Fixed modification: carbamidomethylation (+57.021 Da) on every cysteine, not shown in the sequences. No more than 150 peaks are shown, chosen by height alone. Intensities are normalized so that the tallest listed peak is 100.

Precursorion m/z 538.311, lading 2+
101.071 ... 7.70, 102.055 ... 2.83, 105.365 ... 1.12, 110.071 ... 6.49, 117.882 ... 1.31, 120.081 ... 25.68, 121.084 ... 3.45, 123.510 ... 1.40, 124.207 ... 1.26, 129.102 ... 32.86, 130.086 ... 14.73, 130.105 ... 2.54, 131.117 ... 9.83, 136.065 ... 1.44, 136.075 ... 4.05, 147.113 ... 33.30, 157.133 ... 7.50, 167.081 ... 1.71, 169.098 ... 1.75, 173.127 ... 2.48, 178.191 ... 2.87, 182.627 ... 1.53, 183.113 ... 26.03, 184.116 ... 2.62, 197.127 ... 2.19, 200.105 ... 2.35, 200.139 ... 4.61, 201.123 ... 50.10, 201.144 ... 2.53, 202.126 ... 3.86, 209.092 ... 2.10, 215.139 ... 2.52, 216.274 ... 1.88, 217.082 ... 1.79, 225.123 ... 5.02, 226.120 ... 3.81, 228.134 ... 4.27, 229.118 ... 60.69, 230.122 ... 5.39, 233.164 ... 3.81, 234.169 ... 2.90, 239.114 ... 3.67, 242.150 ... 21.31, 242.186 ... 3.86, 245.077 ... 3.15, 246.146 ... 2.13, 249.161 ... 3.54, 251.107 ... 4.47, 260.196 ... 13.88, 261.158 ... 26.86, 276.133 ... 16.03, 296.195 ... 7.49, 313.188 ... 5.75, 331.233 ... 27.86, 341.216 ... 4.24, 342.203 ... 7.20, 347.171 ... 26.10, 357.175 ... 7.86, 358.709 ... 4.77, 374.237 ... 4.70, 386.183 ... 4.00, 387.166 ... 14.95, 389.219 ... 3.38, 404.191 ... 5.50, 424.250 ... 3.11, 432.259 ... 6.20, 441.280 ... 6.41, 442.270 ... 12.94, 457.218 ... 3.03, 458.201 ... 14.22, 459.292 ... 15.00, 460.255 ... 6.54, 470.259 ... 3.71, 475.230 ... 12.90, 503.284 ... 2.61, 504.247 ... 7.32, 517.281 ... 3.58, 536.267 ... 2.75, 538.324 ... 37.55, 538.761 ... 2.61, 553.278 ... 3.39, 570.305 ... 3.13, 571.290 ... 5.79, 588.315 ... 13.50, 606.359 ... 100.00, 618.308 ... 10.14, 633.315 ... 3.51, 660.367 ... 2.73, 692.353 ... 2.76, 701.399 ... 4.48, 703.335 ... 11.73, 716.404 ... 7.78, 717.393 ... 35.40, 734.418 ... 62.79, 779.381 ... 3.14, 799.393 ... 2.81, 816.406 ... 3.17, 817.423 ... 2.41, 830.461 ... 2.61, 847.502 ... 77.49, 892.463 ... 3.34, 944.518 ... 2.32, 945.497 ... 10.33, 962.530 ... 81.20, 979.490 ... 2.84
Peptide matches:
1. LDLQFQAIK [99%]
Molecular formula: C50H82N12O14 | Share of listed intensity explained: 70% | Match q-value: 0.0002 | Observed mass: 1074.607 Da
Explained peaks:
101.071	Imm-Q
120.081	Imm-F
121.084	Imm-F+i
129.102	y1-H2O
130.086	y1-NH3
130.105	y1-H2O+i
147.113	y1
201.123	a2
202.126	a2+i
229.118	b2
230.122	b2+i
242.150	int. LQ
242.186	y2-H2O
260.196	y2
276.133	int. QF
313.188	int. QAI
331.233	y3
342.203	b3
347.171	int. FQA
357.175	int. DLQ
389.219	int. LQF
404.191	int. QFQ
424.250	y7^2
441.280	y4-H2O
442.270	y4-NH3
459.292	y4
460.255	int. FQAI
470.259	b4
475.230	int. QFQA
504.247	int. DLQF
606.359	y5
717.393	y6-NH3
734.418	y6
799.393	b7-NH3
847.502	y7
944.518	y8-H2O
945.497	y8-NH3
962.530	y8

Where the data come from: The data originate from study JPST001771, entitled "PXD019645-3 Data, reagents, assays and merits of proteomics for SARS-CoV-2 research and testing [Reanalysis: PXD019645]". Sample details: material: cells. The digesting enzyme was trypsin. Instrument = Orbitrap Fusion Lumos.